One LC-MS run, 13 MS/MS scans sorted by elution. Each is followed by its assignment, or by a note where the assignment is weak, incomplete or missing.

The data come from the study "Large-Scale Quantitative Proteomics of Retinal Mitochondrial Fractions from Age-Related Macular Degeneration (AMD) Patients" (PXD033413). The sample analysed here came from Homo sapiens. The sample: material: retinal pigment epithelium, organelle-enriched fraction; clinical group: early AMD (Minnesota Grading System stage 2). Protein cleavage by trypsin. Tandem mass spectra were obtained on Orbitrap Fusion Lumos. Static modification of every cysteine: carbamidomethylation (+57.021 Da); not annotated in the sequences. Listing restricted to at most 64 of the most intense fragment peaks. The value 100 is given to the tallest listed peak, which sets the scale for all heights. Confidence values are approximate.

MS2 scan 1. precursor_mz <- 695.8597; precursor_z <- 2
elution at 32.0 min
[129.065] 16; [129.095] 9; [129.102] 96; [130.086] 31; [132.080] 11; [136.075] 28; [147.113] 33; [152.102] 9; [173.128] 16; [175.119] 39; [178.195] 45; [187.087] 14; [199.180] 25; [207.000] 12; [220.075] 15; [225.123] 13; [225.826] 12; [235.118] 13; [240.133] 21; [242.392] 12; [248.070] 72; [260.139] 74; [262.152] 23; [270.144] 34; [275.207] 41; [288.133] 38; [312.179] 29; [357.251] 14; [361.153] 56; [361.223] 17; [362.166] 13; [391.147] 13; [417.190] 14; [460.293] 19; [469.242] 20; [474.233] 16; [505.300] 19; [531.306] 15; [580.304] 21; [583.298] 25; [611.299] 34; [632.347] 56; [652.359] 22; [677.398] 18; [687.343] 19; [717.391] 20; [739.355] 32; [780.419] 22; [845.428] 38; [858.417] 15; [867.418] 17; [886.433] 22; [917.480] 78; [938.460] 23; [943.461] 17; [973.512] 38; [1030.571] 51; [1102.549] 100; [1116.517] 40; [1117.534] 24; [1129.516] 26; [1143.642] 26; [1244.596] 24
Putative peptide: SCLLHQFTEKK
Probability: 0.99
Measured neutral mass: 1389.705 Da
Assignments: 129.10 (y1-H2O) | 130.09 (y1-NH3) | 147.11 (y1) | 220.08 (a2) | 248.07 (b2) | 275.21 (y2) | 361.15 (b3) | 474.23 (b4) | 505.30 (y4) | 583.30 (a5) | 611.30 (b5) | 652.36 (y5) | 687.34 (parent-NH3(2+)) | 739.36 (b6) | 780.42 (y6) | 886.43 (b7) | 917.48 (y7) | 1030.57 (y8) | 1116.52 (b9) | 1143.64 (y9) | 1244.60 (b10)

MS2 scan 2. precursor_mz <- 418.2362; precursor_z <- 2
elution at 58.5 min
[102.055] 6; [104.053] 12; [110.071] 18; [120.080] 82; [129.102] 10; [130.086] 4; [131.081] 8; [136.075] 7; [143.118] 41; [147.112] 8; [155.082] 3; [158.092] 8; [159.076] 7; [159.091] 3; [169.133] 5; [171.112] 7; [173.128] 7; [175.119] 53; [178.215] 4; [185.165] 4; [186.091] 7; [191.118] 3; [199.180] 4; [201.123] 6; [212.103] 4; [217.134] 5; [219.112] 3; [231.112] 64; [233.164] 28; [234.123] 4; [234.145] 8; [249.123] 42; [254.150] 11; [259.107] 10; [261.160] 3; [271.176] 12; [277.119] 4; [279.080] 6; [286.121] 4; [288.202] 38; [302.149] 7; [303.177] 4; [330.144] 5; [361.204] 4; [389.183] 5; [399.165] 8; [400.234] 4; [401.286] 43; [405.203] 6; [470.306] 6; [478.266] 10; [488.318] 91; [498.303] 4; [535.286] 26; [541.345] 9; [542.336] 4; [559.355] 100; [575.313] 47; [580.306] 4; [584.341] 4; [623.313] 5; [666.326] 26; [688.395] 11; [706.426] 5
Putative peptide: EFASLIR
Probability: 0.99
Measured neutral mass: 834.458 Da
Assignments: 102.06 (a1) | 120.08 (imm F) | 131.08 (internal AS-CO) | 158.09 (y1-NH3) | 159.08 (internal AS) | 173.13 (internal SL-CO) | 175.12 (y1) | 191.12 (internal FA-CO) | 201.12 (internal SL) | 219.11 (internal FA) | 249.12 (a2) | 259.11 (b2-H2O) | 271.18 (y2-NH3) | 277.12 (b2) | 288.20 (y2) | 330.14 (b3-H2O) | 401.29 (y3) | 470.31 (y4-H2O) | 488.32 (y4) | 541.35 (y5-H2O) | 559.36 (y5) | 706.43 (y6)

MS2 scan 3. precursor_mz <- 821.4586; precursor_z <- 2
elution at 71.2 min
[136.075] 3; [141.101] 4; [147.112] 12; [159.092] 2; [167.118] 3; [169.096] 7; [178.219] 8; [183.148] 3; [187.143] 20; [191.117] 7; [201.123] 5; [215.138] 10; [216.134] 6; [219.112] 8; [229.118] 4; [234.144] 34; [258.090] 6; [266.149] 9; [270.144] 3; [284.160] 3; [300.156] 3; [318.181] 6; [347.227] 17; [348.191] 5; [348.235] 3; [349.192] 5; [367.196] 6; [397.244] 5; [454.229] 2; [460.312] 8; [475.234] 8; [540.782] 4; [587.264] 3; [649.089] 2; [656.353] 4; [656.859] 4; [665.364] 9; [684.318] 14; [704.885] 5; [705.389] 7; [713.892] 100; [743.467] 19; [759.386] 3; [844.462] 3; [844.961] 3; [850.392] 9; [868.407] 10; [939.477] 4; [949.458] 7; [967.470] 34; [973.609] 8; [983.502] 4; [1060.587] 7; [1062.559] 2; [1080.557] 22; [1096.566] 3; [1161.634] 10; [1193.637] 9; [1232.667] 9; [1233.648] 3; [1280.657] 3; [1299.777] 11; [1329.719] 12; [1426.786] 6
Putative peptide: unknown
Measured neutral mass: 1640.903 Da
A peptide near this m/z would explain some peaks: TLPPATSTEPSVILSK (2+), giving 147.11 (y1) | 215.14 (b2) | 234.14 (y2) | 347.23 (y3) | 460.31 (y4) | 743.47 (y7) | 1060.59 (y10) | 1161.63 (y11) | 1232.67 (y12) | 1329.72 (y13) | 1426.79 (y14)

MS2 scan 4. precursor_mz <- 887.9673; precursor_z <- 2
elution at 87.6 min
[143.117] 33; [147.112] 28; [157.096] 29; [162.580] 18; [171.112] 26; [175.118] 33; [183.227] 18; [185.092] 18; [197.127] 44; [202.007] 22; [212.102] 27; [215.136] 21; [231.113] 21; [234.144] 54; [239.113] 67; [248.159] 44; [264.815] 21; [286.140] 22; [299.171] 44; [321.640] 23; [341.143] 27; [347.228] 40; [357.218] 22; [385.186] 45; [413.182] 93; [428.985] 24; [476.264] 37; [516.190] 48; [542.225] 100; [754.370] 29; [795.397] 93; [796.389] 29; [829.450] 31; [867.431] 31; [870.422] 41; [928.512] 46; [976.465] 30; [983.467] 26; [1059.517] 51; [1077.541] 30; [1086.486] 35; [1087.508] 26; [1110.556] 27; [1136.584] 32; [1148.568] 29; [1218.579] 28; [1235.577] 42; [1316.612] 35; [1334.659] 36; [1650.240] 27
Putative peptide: THSSLLDLIPENPNPK
Probability: 0.70
Measured neutral mass: 1773.920 Da
Assignments: 147.11 (y1) | 239.11 (b2) | 754.37 (b7) | 795.40 (y7) | 1136.58 (y10)

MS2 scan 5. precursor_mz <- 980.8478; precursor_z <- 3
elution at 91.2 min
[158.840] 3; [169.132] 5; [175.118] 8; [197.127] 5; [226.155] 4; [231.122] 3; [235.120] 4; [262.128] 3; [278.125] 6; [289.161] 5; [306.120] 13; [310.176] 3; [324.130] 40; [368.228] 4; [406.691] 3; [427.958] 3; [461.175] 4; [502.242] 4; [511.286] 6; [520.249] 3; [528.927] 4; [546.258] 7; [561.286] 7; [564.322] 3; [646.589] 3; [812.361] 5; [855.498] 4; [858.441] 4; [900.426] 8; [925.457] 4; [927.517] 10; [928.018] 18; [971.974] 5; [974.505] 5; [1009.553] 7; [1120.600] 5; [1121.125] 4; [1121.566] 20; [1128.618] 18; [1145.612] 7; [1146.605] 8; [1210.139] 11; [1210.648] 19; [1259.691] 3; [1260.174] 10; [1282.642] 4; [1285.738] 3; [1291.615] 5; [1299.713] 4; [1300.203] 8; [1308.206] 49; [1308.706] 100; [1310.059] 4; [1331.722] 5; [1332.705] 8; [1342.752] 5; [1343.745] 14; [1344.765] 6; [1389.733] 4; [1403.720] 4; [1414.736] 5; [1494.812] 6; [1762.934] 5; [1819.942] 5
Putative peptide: no peptide assigned
Measured neutral mass: 2939.522 Da

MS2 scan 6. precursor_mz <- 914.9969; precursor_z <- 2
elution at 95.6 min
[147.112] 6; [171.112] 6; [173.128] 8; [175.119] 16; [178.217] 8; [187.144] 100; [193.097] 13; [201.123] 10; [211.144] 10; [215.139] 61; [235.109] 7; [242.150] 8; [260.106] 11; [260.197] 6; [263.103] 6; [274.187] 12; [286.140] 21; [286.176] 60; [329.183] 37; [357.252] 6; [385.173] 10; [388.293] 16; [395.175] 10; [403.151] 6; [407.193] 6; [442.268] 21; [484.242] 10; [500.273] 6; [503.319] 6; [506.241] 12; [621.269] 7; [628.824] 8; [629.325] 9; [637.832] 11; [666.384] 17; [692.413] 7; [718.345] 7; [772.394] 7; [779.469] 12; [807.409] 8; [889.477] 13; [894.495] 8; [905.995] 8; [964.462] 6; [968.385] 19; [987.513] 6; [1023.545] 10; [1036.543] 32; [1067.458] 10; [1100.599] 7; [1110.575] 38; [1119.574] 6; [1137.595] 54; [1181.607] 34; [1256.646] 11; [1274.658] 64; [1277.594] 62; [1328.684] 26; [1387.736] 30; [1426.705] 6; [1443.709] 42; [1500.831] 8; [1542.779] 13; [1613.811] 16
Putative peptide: SLQILHTFTNSVIAER
Probability: 0.99
Measured neutral mass: 1827.979 Da
Assignments: 173.13 (a2) | 175.12 (y1) | 201.12 (b2) | 329.18 (b3) | 442.27 (b4) | 628.82 (y11-H2O(2+)) | 629.33 (y11-NH3(2+)) | 637.83 (y11(2+)) | 692.41 (b6) | 889.48 (y8) | 906.00 (parent-H2O(2+)) | 1036.54 (y9) | 1119.57 (y10-H2O) | 1137.60 (y10) | 1256.65 (y11-H2O) | 1274.66 (y11) | 1387.74 (y12) | 1500.83 (y13)
Probably mixed in: TIAVDFASEDIYDKIK (2+), giving 147.11 (y1) | 215.14 (b2) | 260.20 (y2) | 286.18 (b3) | 388.29 (y3) | 500.27 (b5) | 503.32 (y4) | 666.38 (y5) | 779.47 (y6) | 894.50 (y7) | 1023.55 (y8) | 1110.58 (y9) | 1181.61 (y10) | 1328.68 (y11) | 1443.71 (y12) | 1542.78 (y13) | 1613.81 (y14)

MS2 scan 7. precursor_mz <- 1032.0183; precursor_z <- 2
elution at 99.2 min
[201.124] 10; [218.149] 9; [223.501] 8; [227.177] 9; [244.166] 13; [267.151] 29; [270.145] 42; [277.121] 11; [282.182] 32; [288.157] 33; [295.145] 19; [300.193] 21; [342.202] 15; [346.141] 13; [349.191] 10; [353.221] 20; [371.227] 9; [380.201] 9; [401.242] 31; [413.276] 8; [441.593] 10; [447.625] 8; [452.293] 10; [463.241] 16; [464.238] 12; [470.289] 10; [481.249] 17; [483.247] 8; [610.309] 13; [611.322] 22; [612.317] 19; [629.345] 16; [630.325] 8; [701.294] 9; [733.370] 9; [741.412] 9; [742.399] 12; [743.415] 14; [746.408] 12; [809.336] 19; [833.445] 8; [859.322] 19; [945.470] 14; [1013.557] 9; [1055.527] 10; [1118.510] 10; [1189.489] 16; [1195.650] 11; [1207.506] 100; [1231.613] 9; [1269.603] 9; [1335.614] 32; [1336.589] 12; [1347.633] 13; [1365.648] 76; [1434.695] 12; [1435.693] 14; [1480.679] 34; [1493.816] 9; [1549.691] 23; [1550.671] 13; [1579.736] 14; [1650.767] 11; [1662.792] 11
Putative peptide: LSVLAVDPSSCTSGGSLLGDK
Probability: 0.90
Measured neutral mass: 2062.022 Da
Assignments: 201.12 (b2) | 282.18 (b3-H2O) | 300.19 (b3) | 413.28 (b4) | 746.41 (y8) | 833.45 (y9) | 1347.63 (y14-H2O) | 1365.65 (y14) | 1480.68 (y15) | 1579.74 (y16) | 1650.77 (y17)
Probably mixed in: SSILLDVKPWDDETDMAK (2+), giving 218.15 (y2) | 288.16 (b3) | 349.19 (y3) | 401.24 (b4) | 809.34 (y7) | 1207.51 (y10) | 1549.69 (y13)

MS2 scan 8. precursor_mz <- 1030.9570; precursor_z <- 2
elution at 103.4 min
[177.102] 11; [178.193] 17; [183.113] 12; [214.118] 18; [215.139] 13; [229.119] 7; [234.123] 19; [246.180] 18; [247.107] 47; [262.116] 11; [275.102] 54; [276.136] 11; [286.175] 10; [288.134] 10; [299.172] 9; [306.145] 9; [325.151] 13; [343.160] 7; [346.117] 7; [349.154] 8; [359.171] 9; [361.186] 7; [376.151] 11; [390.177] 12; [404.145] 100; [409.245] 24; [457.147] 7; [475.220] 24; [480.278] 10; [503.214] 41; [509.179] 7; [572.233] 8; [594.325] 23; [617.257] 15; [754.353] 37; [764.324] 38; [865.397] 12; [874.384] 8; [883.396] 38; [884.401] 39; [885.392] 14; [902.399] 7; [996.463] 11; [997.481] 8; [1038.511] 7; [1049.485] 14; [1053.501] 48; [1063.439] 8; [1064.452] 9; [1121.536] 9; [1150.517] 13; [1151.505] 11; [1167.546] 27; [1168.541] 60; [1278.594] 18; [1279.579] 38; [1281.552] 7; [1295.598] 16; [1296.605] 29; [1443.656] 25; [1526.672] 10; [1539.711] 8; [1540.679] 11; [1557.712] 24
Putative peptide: no peptide assigned
Measured neutral mass: 2059.899 Da

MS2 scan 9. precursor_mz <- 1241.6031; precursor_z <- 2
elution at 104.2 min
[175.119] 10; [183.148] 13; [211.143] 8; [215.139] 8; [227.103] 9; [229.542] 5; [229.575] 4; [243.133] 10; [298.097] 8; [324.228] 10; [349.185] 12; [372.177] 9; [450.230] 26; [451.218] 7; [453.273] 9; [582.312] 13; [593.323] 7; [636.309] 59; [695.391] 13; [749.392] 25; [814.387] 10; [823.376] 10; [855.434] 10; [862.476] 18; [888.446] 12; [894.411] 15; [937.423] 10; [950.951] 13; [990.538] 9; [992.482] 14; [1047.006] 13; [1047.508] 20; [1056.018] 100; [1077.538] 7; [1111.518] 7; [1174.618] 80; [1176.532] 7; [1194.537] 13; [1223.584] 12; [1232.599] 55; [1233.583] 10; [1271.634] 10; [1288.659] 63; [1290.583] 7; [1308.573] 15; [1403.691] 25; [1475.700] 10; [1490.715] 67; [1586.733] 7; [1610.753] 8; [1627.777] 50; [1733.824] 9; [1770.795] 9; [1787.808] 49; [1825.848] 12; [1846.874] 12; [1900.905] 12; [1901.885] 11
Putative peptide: ELEPLLCHSDNPSQLIWTSSR
Probability: 0.99
Measured neutral mass: 2481.192 Da
Assignments: 175.12 (y1) | 183.15 (internal PL-CO) | 211.14 (internal PL) | 215.14 (a2) | 227.10 (internal EP) | 243.13 (b2) | 298.10 (internal CH) | 324.23 (internal PLL) | 349.19 (y3) | 372.18 (b3) | 450.23 (y4) | 451.22 (b4-H2O) | 453.27 (internal LEPL) | 582.31 (b5) | 636.31 (y5) | 695.39 (b6) | 749.39 (y6) | 814.39 (y14(2+)) | 855.43 (b7) | 862.48 (y7) | 894.41 (y15(2+)) | 950.95 (y16(2+)) | 990.54 (y8) | 992.48 (b8) | 1047.01 (y18-H2O(2+)) | 1047.51 (y18-NH3(2+)) | 1056.02 (y18(2+)) | 1174.62 (y10) | 1176.53 (b10-H2O) | 1194.54 (b10) | 1232.60 (parent-H2O(2+)) | 1271.63 (y11-NH3) | 1288.66 (y11) | 1290.58 (b11-H2O) | 1308.57 (b11) | 1403.69 (y12) | 1490.72 (y13) | 1610.75 (y14-NH3) | 1627.78 (y14) | 1733.82 (b15) | 1770.80 (y15-NH3) | 1787.81 (y15) | 1846.87 (b16) | 1900.91 (y16)

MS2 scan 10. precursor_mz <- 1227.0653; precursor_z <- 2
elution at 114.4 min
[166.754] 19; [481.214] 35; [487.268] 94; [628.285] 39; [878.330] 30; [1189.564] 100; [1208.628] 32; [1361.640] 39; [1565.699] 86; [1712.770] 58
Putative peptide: ANHSAFLFGFGDGGGGPTQTMLDR
Probability: 0.60
Measured neutral mass: 2452.116 Da
Assignments: 481.21 (b5) | 628.29 (b6) | 1189.56 (y12) | 1565.70 (y16) | 1712.77 (y17)

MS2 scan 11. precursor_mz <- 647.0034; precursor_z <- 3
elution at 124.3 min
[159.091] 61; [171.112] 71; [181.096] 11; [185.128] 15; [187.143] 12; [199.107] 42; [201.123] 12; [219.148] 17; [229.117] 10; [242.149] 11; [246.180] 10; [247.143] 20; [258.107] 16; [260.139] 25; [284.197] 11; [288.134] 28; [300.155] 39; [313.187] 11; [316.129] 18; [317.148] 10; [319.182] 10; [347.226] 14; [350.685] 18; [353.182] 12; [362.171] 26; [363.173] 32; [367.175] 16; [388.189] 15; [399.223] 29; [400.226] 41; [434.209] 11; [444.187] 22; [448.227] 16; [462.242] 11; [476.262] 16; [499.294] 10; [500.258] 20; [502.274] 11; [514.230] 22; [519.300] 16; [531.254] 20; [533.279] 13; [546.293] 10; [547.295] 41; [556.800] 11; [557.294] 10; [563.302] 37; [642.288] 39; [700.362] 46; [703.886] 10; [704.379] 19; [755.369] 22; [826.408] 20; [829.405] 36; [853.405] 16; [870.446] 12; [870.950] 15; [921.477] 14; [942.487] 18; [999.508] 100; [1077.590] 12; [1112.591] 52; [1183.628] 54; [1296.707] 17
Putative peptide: VERSAEGPGLPTGVERER
Probability: 0.60
Measured neutral mass: 1937.988 Da
Assignments: 201.12 (a2) | 229.12 (b2) | 547.30 (b11(2+)) | 557.29 (y10(2+)) | 826.41 (b8) | 829.41 (y7-NH3)

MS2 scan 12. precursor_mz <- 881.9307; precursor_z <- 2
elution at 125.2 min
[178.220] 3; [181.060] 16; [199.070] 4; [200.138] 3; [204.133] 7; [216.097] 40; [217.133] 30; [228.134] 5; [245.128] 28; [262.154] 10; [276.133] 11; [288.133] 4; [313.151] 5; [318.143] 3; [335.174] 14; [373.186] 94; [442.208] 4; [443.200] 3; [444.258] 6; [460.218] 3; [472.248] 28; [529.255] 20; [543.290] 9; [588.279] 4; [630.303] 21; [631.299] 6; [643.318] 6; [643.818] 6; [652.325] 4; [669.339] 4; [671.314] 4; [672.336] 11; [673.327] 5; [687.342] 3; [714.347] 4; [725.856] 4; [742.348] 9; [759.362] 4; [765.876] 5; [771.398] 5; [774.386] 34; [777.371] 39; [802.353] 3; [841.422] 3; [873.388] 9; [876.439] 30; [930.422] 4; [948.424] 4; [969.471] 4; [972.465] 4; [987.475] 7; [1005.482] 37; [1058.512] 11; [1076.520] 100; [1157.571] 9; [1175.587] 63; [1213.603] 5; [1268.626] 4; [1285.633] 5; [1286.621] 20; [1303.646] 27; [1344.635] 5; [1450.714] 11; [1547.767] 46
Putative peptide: unknown
Measured neutral mass: 1761.847 Da

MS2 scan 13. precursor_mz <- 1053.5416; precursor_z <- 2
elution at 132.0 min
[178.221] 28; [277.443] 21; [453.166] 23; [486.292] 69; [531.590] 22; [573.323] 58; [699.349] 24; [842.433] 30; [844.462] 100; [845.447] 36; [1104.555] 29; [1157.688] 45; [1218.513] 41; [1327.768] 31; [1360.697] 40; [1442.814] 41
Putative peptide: SSSSESVDAVLSLSALSPEIK
Probability: 0.90
Measured neutral mass: 2105.069 Da
Assignments: 486.29 (y4) | 573.32 (y5) | 844.46 (y8) | 1157.69 (y11) | 1327.77 (y13) | 1442.81 (y14)